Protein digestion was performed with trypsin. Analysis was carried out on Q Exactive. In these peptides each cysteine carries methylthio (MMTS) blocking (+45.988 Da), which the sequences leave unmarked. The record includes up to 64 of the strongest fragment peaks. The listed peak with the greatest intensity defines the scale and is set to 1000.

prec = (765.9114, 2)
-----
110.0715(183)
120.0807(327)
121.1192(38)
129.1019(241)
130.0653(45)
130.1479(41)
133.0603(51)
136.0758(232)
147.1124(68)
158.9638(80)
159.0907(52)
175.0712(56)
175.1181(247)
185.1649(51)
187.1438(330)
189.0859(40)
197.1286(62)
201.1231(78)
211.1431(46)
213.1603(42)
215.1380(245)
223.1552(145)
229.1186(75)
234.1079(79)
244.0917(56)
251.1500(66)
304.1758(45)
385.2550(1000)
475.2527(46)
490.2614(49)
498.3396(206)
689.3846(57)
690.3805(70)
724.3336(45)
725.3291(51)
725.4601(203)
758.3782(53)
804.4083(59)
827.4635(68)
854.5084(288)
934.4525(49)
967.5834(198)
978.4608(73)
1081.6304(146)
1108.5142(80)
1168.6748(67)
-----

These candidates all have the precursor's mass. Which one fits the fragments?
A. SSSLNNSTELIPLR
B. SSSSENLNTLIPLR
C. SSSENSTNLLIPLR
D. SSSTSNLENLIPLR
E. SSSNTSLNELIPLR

D, that is, SSSTSNLENLIPLR. A count of matched b and y ions gives 4 for A, 4 for B, 4 for C, 9 for D and 6 for E.

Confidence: 99%
Peak identities:
175.0712,b2
175.1181,y1
189.0859,internal ST
211.1431,internal IP
234.1079,a3
244.0917,b3-H2O
385.2550,y3
498.3396,y4
725.4601,y6
854.5084,y7
967.5834,y8
1081.6304,y9
1168.6748,y10